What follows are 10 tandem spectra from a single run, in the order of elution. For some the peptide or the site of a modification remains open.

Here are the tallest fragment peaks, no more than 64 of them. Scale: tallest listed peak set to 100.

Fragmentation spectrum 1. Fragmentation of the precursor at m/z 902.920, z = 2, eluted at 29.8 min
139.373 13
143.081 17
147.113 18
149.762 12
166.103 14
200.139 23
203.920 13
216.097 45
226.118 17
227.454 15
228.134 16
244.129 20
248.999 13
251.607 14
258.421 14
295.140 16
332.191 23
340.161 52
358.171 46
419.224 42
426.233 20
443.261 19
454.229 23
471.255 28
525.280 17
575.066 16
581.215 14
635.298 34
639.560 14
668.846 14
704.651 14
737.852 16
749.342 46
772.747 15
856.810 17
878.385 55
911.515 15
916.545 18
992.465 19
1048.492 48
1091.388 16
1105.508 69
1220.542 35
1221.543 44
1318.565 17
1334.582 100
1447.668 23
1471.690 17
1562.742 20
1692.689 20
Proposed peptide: AATNINN[Deamidated]GGLENSESGGAK - 0.98
Marked peaks:
147.113 → y1
332.191 → y4
419.224 → y5
635.298 → y7
749.342 → y8
878.385 → y9
1048.492 → y11
1105.508 → y12
1220.542 → y13
1334.582 → y14
1447.668 → y15
143.081 → b2
244.129 → b3
358.171 → b4
471.255 → b5
200.139 → y2-H2O
226.118 → b3-H2O
340.161 → b4-H2O
454.229 → b5-NH3
443.261 → a5
216.097 → int(TN)
228.134 → int(NI)
1221.543 → y13 iso1

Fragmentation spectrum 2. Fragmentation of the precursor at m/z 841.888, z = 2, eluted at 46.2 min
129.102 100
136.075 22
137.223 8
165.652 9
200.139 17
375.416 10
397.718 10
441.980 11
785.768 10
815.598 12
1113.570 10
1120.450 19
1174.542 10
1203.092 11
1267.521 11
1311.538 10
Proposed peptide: KELSTMGTEGDAAEDK with an M+1 precursor - 0.60 or none of these - 0.40
Marked peaks:
1311.538 → y13
129.102 → y1-H2O

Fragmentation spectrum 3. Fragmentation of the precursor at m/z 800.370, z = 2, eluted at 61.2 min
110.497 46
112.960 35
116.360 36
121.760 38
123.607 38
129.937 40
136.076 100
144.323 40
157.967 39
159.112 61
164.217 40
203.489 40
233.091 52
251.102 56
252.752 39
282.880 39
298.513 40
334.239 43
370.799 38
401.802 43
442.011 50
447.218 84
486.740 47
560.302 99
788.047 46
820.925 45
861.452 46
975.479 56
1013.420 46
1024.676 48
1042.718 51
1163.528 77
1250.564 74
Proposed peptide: YSVSGMDNSVIGNEK - 0.90
Marked peaks:
447.218 → y4
560.302 → y5
975.479 → y9
1163.528 → y11
1250.564 → y12
251.102 → b2
233.091 → b2-H2O
136.076 → Imm-Y

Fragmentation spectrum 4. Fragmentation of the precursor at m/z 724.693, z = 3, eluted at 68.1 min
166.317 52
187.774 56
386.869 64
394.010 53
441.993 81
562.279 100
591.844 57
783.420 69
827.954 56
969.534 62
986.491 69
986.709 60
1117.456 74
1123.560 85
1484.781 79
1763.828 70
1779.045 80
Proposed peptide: AAGMGEGILTVC[Carbamidomethyl]HPDSITTIK with an M+1 precursor - 0.45 or none of these - 0.55
Marked peaks:
1484.781 → y13
827.954 → y15^2
986.491 → y18^2

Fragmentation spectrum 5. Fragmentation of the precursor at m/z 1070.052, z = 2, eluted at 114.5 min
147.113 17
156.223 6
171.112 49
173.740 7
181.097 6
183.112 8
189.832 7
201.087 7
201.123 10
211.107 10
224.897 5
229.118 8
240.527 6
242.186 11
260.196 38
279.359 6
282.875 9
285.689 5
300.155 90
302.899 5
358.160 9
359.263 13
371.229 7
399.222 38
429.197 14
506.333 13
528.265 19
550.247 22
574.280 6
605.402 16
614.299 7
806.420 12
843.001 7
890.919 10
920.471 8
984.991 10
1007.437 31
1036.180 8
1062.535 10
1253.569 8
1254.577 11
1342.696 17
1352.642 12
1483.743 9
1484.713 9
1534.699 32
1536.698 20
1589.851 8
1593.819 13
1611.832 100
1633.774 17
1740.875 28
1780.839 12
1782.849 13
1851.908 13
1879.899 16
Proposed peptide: AVEVEPTASALNTNDVFVLK + a sodium ion in place of a proton (+21.982 Da) (site open) - 0.90
Marked peaks:
147.113 → y1
260.196 → y2
359.263 → y3
506.333 → y4
605.402 → y5
1342.696 → y12
1611.832 → y15
806.420 → y15^2
1740.875 → y16
920.471 → y17^2
984.991 → y18^2
171.112 → b2
300.155 → b3
399.222 → b4
528.265 → b5
1534.699 → b15
1633.774 → b16
1780.839 → b17
1879.899 → b18
242.186 → y2-H2O
1593.819 → y15-H2O
371.229 → a4
1851.908 → a18
201.123 → int(VE-CO)
211.107 → int(VE-H2O)
229.118 → int(VE)
358.160 → int(EVE)

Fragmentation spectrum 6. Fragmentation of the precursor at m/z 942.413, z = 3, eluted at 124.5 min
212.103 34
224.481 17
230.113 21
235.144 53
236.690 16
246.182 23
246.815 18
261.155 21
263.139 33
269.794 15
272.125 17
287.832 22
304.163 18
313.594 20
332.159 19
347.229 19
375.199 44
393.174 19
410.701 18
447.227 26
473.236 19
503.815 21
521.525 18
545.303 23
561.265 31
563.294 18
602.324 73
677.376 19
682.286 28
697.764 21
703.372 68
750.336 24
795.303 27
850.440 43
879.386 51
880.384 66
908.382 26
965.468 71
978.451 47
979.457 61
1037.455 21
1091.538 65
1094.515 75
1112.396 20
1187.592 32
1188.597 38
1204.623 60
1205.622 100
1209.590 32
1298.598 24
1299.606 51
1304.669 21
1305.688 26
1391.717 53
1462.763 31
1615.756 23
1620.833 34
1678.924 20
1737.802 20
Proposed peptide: VN[Deamidated]GC[Carbamidomethyl]YEALSGGSTTEGFEDFTGGIAER - 0.85 or none of these - 0.15
Marked peaks:
304.163 → y2
375.199 → y3
545.303 → y5
602.324 → y6
703.372 → y7
850.440 → y8
965.468 → y9
1094.515 → y10
1298.598 → y12
272.125 → b3
795.303 → b7
908.382 → b8
880.384 → a8

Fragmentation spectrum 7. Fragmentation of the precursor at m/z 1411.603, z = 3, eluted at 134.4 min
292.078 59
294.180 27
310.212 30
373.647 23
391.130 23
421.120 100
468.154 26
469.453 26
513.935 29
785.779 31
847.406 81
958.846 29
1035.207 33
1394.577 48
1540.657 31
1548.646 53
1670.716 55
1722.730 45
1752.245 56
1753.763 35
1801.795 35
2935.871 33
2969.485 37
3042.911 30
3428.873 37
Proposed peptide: C[Carbamidomethyl]MEPIVYGSVLDN[Deamidated]SMFC[Carbamidomethyl]AGHLQGGVDSC[Carbamidomethyl]QGDSGGPLTC[Carbamidomethyl]R - 0.30 or C[Carbamidomethyl]MEPIVYGSVLDNSMFC[Carbamidomethyl]AGHLQ[Deamidated]GGVDSC[Carbamidomethyl]QGDSGGPLTC[Carbamidomethyl]R - 0.05 or none of these - 0.65
Marked peaks for the first candidate:
847.406 → y8
1394.577 → y13
1722.730 → y17
1670.716 → y32^2
1752.245 → y33^2
1801.795 → y34^2
292.078 → b2
421.120 → b3
1540.657 → y29-NH3^2
1548.646 → b14-H2O
310.212 → int(PIV)

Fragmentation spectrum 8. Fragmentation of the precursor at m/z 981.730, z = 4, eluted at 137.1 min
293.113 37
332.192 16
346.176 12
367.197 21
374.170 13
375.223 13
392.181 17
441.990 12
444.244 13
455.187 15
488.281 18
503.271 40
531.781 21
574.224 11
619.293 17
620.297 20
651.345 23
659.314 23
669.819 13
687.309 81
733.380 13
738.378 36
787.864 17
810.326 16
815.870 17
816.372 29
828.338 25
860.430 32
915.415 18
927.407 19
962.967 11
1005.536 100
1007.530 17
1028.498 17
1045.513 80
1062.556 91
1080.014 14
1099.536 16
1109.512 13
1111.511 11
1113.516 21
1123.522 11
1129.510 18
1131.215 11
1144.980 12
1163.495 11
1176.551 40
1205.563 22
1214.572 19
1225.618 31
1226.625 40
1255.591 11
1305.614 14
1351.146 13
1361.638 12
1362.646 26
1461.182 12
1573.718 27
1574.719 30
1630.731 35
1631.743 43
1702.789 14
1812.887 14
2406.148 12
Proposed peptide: YN[Deamidated]GTHIPESPLQFYVNHASSPSVTAYGPGLSYGVANK - 0.85 or none of these - 0.15
Marked peaks:
332.192 → y3
488.281 → y5
651.345 → y6
738.378 → y7
1005.536 → y10
503.271 → y10^2
1062.556 → y11
531.781 → y11^2
1225.618 → y12
574.224 → b5
687.309 → b6
669.819 → b12^2
1214.572 → b22^2
1631.743 → b14-NH3
816.372 → b14-NH3^2
1113.516 → b20-H2O^2
1205.563 → b22-H2O^2
1255.591 → b23-NH3^2
1305.614 → b24-H2O^2
659.314 → a6
1226.625 → y12 iso1

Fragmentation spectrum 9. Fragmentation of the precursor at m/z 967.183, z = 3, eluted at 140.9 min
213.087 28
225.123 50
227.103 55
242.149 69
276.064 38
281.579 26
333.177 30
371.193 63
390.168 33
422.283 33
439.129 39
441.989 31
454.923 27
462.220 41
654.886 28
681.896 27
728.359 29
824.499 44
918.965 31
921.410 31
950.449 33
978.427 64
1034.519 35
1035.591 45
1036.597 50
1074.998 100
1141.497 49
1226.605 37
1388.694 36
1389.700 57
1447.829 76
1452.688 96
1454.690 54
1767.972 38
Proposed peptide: LQEIALRPNPLTTPEYIDM[Oxidation]LIEGEK - 0.90
Marked peaks:
333.177 → y3
462.220 → y4
950.449 → y8
1226.605 → y10
1452.688 → y12
242.149 → b2
371.193 → b3
824.499 → b7
1035.591 → b9
1447.829 → b13
1388.694 → y12-CH4SO
225.123 → b2-NH3
390.168 → int(PEY)
1036.597 → b9 iso1
1389.700 → y12-CH4SO iso1

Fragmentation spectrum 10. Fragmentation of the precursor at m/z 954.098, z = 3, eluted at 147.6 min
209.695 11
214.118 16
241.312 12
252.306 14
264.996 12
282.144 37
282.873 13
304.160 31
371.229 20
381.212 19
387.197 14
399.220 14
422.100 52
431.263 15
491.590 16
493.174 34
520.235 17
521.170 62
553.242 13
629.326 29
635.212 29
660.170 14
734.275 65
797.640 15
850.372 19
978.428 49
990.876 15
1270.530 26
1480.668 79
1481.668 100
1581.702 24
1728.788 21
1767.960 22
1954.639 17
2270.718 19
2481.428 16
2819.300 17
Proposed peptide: C[Pyro-carbamidomethyl]DYVNVPTTVFTPLEYGAC[Carbamidomethyl]GLSEER - 0.70 or none of these - 0.30
Marked peaks:
304.160 → y2
520.235 → y4
850.372 → y7
978.428 → y9
1270.530 → y11
1480.668 → y13
1581.702 → y14
1728.788 → y15
422.100 → b3
521.170 → b4
635.212 → b5
734.275 → b6
493.174 → a4
214.118 → int(VN)
399.220 → int(VPTT)
1481.668 → y13 iso1

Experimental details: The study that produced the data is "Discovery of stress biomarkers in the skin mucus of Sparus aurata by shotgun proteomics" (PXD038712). Sample organism: Sparus aurata. Sample details: material: skin mucus; treatment: hypoxia. Proteins were proteolysed with trypsin. The mass spectrometer used for acquisition was Q Exactive.